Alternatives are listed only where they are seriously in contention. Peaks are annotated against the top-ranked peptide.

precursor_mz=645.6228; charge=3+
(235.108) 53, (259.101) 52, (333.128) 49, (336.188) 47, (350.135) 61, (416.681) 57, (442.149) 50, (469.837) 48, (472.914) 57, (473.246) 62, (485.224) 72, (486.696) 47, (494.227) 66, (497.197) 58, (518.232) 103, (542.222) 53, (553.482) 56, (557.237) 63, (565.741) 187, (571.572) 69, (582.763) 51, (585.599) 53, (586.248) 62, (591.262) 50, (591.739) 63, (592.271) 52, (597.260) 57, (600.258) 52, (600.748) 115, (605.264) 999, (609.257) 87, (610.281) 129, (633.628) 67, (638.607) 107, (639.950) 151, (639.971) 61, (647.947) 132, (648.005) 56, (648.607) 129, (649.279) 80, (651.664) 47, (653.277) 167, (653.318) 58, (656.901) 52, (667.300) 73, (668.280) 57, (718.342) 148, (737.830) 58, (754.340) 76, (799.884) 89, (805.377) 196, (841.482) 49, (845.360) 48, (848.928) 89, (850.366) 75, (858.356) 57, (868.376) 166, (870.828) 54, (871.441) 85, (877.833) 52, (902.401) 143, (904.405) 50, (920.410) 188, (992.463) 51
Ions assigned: y4 (518.232) | y5 (605.264) | y6 (718.342) | y7 (805.377) | y8 (920.410) | y10^2 (591.262) | b4 (497.197) | b5 (610.281) | b6 (667.300) | b7 (754.340) | b8 (868.376) | b10^2 (565.741) | b11^2 (609.257) | y8-H2O (902.401) | b5-H2O (592.271) | b8-H2O (850.366) | b10-NH3^2 (557.237) | b11-H2O^2 (600.258) | b11-NH3^2 (600.748) | precursor-NH3^3 (639.950) | int FDS (350.135)
Possible identities: {"ETHELGSNFDSLSDRNN": "99%"}
Theoretical neutral mass: 1933.8402 Da | Explained intensity: 53% | Bonds covered: 10 of 16 | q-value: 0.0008 | Observed mass: 1933.847 Da

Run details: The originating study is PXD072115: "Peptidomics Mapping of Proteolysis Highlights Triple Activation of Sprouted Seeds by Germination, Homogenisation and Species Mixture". The study examines how germination, homogenisation of sprouts and co-incubation of homogenates from different species enhance proteolysis of seed proteins. Peptides released from chickpea, lentil, mung bean and broccoli were profiled in soaked seeds, sprouted seeds, and homogenised sprouts incubated alone or mixed with other species. The instrument used was timsTOF Pro.